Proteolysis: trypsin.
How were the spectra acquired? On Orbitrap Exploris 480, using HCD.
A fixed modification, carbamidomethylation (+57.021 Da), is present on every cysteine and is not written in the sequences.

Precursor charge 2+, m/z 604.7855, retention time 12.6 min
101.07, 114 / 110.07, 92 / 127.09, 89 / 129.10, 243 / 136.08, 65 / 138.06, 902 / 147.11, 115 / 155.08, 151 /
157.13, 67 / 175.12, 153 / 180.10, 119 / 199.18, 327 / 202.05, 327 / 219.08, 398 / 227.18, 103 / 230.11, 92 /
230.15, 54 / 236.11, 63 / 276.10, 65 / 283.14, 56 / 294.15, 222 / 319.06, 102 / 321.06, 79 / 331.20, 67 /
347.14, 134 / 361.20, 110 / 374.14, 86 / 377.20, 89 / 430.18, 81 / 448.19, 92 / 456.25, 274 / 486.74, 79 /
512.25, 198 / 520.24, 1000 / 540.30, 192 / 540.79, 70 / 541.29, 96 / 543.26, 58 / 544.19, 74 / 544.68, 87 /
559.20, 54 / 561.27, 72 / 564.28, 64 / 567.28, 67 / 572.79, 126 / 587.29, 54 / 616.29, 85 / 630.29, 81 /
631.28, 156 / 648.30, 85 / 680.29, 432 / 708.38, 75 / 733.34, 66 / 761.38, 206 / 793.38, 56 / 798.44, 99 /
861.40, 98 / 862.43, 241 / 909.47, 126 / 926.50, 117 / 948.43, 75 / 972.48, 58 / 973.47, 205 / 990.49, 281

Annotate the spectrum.
y1 +K (147.11); y2 +M(+15.99) (294.15); y4 +PE (520.24); y5 +Q (648.30); y6 +L (761.38); y7 +T (862.43); y8 +Q (990.49); b2 +AM(+15.99) (219.08); b3 +Q (347.14); b4 +T (448.19); b5 +L (561.27); y1-H2O (129.10); y2-CH4SO (230.15); y4-CH4SO (456.25); y5-H2O (630.29); y5-NH3 (631.28); y7-CH4SO (798.44); y8-CH4SO (926.50); y8-H2O (972.48); y8-NH3 (973.47); y8-H2O++ (486.74); b2-CH4SO (155.08); b3-CH4SO (283.14); b4-H2O (430.18); b5-H2O (543.26); parent-CH4SO++ (572.79); internal PEM(+15.99) (374.14); immonium Q (101.07)

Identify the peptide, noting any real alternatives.
AM(+15.99)QTLQPEM(+15.99)K, 99%

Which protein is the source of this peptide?
Membrane protein insertase YidC (yidC, A0ABY3H684, Streptomyces albidoflavus), residues 66 to 75.

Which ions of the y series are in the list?
y1, y2, y4, y5, y6, y7 and y8.

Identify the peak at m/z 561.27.
That's b5 at m/z 561.27, in other words the first 5 residues (AMQTL), charge 1+.